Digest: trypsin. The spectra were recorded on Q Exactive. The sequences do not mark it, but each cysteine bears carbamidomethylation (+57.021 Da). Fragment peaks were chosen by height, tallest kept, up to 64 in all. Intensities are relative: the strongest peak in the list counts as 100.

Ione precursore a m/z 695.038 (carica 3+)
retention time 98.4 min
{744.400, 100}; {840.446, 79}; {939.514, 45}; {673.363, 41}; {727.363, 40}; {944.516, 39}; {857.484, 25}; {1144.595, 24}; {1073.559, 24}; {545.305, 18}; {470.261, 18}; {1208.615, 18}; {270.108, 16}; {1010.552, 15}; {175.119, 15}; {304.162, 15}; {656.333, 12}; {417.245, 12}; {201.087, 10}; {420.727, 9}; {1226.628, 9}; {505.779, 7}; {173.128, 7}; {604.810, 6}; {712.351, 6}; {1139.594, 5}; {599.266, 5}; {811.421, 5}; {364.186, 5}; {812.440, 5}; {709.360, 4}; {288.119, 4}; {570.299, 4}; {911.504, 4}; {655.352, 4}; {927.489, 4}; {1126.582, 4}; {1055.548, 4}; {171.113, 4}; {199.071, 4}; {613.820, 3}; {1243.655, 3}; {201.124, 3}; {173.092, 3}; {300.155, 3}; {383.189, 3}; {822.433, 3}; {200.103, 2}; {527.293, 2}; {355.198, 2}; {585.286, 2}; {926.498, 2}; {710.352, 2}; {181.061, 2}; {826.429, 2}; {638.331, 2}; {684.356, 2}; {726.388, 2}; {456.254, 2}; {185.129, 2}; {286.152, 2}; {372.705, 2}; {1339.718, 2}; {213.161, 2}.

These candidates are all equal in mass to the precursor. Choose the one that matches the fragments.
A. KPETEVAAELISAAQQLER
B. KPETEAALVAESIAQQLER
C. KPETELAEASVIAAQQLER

B, that is, KPETEAALVAESIAQQLER. A count of matched b and y ions gives 13 for A, 27 for B and 11 for C.

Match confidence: 99%
Fragment assignments: 171.113 (int(VA)), 173.092 (int(EA-28)), 173.128 (int(SI-28)), 175.119 (y1), 185.129 (int(AL)), 200.103 (int(AQ)), 201.087 (int(EA)), 201.124 (int(SI)), 213.161 (int(LV)), 270.108 (int(AES-18)), 286.152 (y2-18), 288.119 (int(AES)), 300.155 (int(VAE)), 304.162 (y2), 355.198 (b3), 364.186 (b7^2), 372.705 (y6^2), 417.245 (y3), 420.727 (b8^2), 470.261 (b9^2), 505.779 (b10^2), 527.293 (y4-18), 545.305 (y4), 570.299 (b11^2), 585.286 (b5), 599.266 (int(PETEAA)), 604.810 (b12-18^2), 613.820 (b12^2), 655.352 (y5-18), 673.363 (y5), 726.388 (y6-18), 727.363 (b7), 744.400 (y6), 822.433 (b8-18), 840.446 (b8), 857.484 (y7), 926.498 (y8-18), 927.489 (y8-17), 939.514 (b9), 944.516 (y8), 1010.552 (b10), 1055.548 (y9-18), 1073.559 (y9), 1126.582 (y10-18), 1139.594 (b11), 1144.595 (y10), 1208.615 (b12-18), 1226.628 (b12), 1243.655 (y11), 1339.718 (b13)